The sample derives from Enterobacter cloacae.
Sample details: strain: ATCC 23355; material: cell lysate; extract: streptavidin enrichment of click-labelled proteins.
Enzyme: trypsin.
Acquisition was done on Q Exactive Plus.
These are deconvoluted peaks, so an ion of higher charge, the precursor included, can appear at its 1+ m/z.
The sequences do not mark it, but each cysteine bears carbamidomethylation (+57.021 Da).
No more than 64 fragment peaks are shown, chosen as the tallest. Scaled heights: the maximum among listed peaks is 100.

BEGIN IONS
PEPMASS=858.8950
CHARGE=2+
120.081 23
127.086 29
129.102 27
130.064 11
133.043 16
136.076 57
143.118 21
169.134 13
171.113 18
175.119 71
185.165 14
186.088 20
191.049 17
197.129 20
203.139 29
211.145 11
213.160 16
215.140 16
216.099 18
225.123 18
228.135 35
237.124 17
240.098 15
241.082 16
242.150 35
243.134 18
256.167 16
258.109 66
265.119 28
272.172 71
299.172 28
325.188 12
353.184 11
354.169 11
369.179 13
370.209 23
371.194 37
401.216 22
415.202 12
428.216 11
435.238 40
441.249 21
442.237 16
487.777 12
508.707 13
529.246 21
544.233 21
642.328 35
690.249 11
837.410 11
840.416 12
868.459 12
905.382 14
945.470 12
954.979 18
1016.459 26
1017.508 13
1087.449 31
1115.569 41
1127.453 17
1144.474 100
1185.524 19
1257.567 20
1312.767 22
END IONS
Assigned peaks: 133.043 (Imm-C(cam)), 203.139 (y2), 256.167 (b3), 353.184 (b4-NH3), 370.209 (b4), 441.249 (b5), 442.237 (y4-H2O), 868.459 (y9-H2O), 1087.449 (b11), 1127.453 (b12-NH3), 1144.474 (b12), 1257.567 (b13)
Sequence: AALNADCDGQAGLQELA
Reliability: 0.90
Calculated mass: 1715.7785 Da
Share of listed intensity explained: 21%
Peptide ends: one end was not made by the enzyme
Order not fixed by the main ion series: A1-L3, D6-A11, Q14-E15, L16-A17